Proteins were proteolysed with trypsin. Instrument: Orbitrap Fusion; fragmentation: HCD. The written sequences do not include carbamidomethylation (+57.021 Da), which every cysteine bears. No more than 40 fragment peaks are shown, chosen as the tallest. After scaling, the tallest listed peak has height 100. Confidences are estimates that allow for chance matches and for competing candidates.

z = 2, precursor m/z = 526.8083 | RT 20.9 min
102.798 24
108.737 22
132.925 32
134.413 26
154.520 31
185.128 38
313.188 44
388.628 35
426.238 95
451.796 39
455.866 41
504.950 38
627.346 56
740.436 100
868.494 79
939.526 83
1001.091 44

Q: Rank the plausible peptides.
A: IAQLTEHLK
Confidence: 99%
Other possibilities: nothing close

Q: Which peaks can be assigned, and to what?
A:
627.346,y5
740.436,y6
868.494,y7
939.526,y8
185.128,b2
313.188,b3
426.238,y7-NH3++

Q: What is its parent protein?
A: Small ribosomal subunit protein uS15 (rpsO, A0A0D8FVU7), residues 32 to 40.

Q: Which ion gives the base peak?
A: Identity of m/z 740.436: y6 - the last 6 residues (LTEHLK), charge 1+.

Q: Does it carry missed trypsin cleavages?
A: Zero.

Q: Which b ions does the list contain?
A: b2 and b3.